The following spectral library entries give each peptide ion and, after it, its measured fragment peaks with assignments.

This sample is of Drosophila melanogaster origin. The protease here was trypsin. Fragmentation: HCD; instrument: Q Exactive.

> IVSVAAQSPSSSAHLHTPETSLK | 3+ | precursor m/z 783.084
101.07 18 Imm-Q
102.09 5
110.07 10 Imm-H
115.09 7 int(AA-CO)
120.08 9
129.10 17 y1-H2O
130.09 9 y1-NH3
132.08 4
136.08 21
143.08 13 int(AA)
147.11 18 y1
159.11 34 int(VS-CO)
171.11 6 int(VA)
171.15 18
175.07 5 int(SS)
175.12 7
185.09 5 int(SP)
185.16 100 a2
187.11 37 int(VS)
197.13 5
198.09 6 int(QS-H2O)
199.14 10
200.10 11 int(AQ)
212.10 5
213.16 67 b2
215.14 5
216.10 9 int(QS)
226.08 6
228.14 4
240.13 6 int(SVA-H2O)
242.15 5 int(VAA)
243.11 8
248.16 5
254.11 4
258.14 37 int(SVA)
260.20 7 y2
268.17 9 int(VSV-H2O)
271.14 13 int(AAQ)
282.18 54 b3-H2O
286.10 7
286.18 6 int(VSV)
287.13 8 int(AQS)
300.19 32 b3
311.17 13
329.18 15 int(SVAA)
340.16 4
347.23 11 y3
353.22 5
353.25 7
357.21 10 int(VSVA)
358.17 9 int(AAQS)
371.23 6
381.25 17 b4-H2O
410.24 5
424.25 5
448.28 15 y4
545.28 16
657.81 5
660.84 4 y12^2
674.37 51 y6
680.33 5
747.88 6 y14^2
767.36 5
775.42 20 y7
787.40 10 y15-H2O^2
787.90 11 y15-NH3^2
796.41 51 y15^2
822.40 5
830.92 13 y16-H2O^2
839.92 46 y16^2
842.40 6
864.42 5
886.43 7
894.47 6 y8-H2O
894.94 6 y17-H2O^2
895.44 29 y8-NH3
903.95 7 y17^2
904.45 14 y17^2 iso1
912.48 27 y8
918.43 5
930.47 9 y18-H2O^2
939.47 30 y18^2
965.98 9 y19-H2O^2
969.58 8
974.99 31 y19^2
975.49 46 y19^2 iso1
1005.47 5
1024.52 4 y20^2
1025.56 14 y9
1026.57 7
1059.03 6 y21-H2O^2
1059.53 9 y21-NH3^2
1068.04 19 y21^2
1089.54 15
1162.62 11 y10
1204.57 7
1233.64 5
1591.81 14 y15
1592.81 16 y15 iso1
1678.82 4 y16
Probability: 0.99

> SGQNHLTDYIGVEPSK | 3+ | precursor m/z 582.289
101.07 3 Imm-Q
102.06 6 Imm-E
104.05 9
110.07 9 Imm-H
120.08 11
129.10 26 y1-H2O
130.09 6 y1-NH3
131.08 5
136.08 31 Imm-Y
143.12 2
145.06 2 b2
147.11 11 y1
153.07 3
157.10 4 y3-H2O^2
157.13 5
159.08 4
159.09 3
170.06 2
170.09 8
173.13 6
175.12 9
183.11 2
185.09 3
185.13 3
187.07 3
187.11 2
197.13 2
199.11 3
199.18 7
201.12 7
211.14 2
214.09 2
215.14 3
216.10 2
216.13 2 y2-H2O
218.10 6
226.12 3
227.10 4
227.18 7
234.14 6 y2
240.10 3
240.13 5
244.13 3
244.17 2
246.09 7
249.16 3
251.10 2
258.14 2
260.09 2
263.10 2
268.09 11
288.20 2
289.13 2
313.19 3 y3-H2O
316.13 3
317.13 4
331.20 30 y3
339.13 20
351.17 3
369.18 2
442.23 6 y4-H2O
451.23 3
452.21 7
460.24 4 y4
475.26 3
494.73 3
496.23 2 a5
501.28 4
524.22 3 b5
528.79 8
536.32 13
552.31 13
564.31 100
602.36 4
609.31 2 a6
615.32 3
616.33 30 y6
637.30 4 b6
658.33 3
661.37 3
678.23 2
694.35 3
717.39 4
728.42 2
729.41 5 y7
738.35 2 b7
749.26 2
779.41 2
824.42 6
830.48 4
835.37 2 b8-H2O
836.36 2
848.33 3
853.38 12 b8
880.46 2
906.50 3
937.51 5
988.45 3 a9
1016.44 7 b9
1056.57 7
Probability: 0.99

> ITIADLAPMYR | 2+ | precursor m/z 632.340
101.07 16
102.06 13
104.05 10 Imm-M
110.07 22
115.09 7
120.08 61
129.07 8
129.10 41
130.07 7
130.09 14
131.08 11
132.10 7
136.08 54 Imm-Y
142.12 16
143.08 6
143.12 6
147.11 16
152.11 6
157.13 34
158.09 6 y1-NH3
159.08 13
159.09 13
159.11 20
169.10 7
169.13 11
173.13 25
175.12 41 y1
183.11 8
183.15 32
185.09 7
185.13 24
185.16 14
187.11 22
187.14 81 a2
197.13 49 b2-H2O
198.09 6
199.18 10
201.12 57
207.11 9
211.14 21
212.10 9
213.16 7
215.10 7
215.14 71 b2
217.08 10
219.13 16
227.18 12
229.12 12
230.08 7
230.11 11
233.16 7
237.12 9
240.10 25
242.15 6
243.13 8
244.17 8
247.11 11
249.12 6
249.16 7
258.11 20
272.17 7
279.13 10
282.18 100 int(LAP)
286.18 8 int(TIA)
300.16 29 int(IAD)
300.19 37
306.15 7
310.21 32 b3-H2O
312.15 6
314.21 15
321.16 9 y2-NH3
322.19 10
341.18 8
351.20 7
353.18 7
358.21 14
369.17 9
369.21 12
371.19 13 int(ADLA)
375.18 34
383.19 8
385.28 6
429.25 18
446.26 8
496.27 6 b5-H2O
549.25 24 y4-NH3
566.28 66 y4
613.33 7
637.31 51 y5
661.30 7
750.40 73 y6
760.37 6
827.51 33
865.42 69 y7
891.52 12
936.46 90 y8
1049.55 42 y9
1051.53 7
1150.59 13 y10
1151.58 7
Probability: 0.99

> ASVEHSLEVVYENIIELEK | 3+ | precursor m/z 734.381
101.07 4
102.06 14 Imm-E
110.07 23 Imm-H
110.58 3
120.08 28
129.10 28 y1-H2O
130.09 11 y1-NH3
132.10 4
133.09 4
136.08 100 Imm-Y
143.12 4
147.11 23 y1
154.61 4
157.10 3
159.09 6
166.09 3
173.09 5
173.13 3 int(SL-CO)
175.12 4
176.13 6
178.51 3
183.11 3 int(SL-H2O)
187.07 4
187.11 4 int(SV)
197.13 4
200.14 11 int(NI-CO)
201.09 3
201.12 9 int(SL)
215.14 3 int(LE-CO)
226.08 4 int(EN-H2O)
227.10 4
228.13 10 int(NI)
229.12 4 int(VE)
235.14 5 int(VY-CO)
242.15 6
243.13 12 int(LE)
244.09 4 int(EN)
250.12 4
258.14 5 b3
263.14 14 int(VY)
265.12 11 int(YE-CO)
267.11 4 int(EH)
270.18 4
293.11 17 int(YE)
311.14 3
328.13 14
341.22 3 int(NII)
356.22 4 int(IIE)
357.18 6 int(ENI)
389.24 16 y3
407.16 12 int(YEN)
419.22 5
518.28 14 y4
524.24 11 b5
566.29 5
583.29 4
611.28 10 b6
631.37 25 y5
695.34 4
696.35 4
706.34 10
744.45 10 y6
782.37 4
804.38 4
853.40 53 b8
858.49 21 y7
874.41 4
927.45 5
934.45 4
952.47 42 b9
954.47 5
970.53 4
987.52 13
996.50 17
1033.53 4 b10-H2O
1051.56 21
1052.53 12
1150.59 20 y9
1854.74 4
Probability: 0.99